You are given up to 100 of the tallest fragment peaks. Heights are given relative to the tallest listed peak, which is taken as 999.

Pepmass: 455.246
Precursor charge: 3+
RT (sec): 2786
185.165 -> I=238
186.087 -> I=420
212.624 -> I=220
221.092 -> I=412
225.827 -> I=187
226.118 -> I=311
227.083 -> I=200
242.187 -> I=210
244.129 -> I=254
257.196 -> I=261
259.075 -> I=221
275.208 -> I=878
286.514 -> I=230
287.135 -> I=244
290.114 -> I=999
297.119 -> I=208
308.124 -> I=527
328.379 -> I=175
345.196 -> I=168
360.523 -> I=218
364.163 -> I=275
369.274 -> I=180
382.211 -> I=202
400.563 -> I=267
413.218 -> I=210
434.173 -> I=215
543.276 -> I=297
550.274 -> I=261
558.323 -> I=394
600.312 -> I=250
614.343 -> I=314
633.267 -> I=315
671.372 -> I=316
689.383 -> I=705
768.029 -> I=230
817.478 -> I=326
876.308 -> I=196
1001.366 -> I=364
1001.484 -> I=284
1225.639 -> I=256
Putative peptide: M(ox)TGQLKGELDKK
Match probability: 90%
Modifications: oxidation on M1 | Elemental formula: C57H102N16O20S | Monoisotopic mass: 1362.7177 Da | Share of listed intensity explained: 34% | Cleavages seen: 5 of 11 | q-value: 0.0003
Peak identities: y2 = 275.208, y6 = 689.383, a2 = 221.092, y10++ = 558.323, y7 = 817.478, y6-H2O = 671.372, y2-H2O = 257.196, b11-H2O++ = 600.312, int(TGQ) = 287.135, b4 = 434.173, y6++ = 345.196

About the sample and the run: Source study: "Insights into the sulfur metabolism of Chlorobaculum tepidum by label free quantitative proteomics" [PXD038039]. The biological material was derived from Chlorobaculum tepidum TLS. Label-free proteomics of the green sulfur bacterium Chlorobaculum tepidum at different metabolic states: sulfur production (10 h), start (20 h) and end (40 h) of sulfur consumption after incubation. Whole cell lysates and purified extracellular sulfur globules were analysed. The sample: material: whole cell lysate; time: 20 hours post incubation. The proteins underwent trypsin digestion. How were the ions fragmented? By HCD.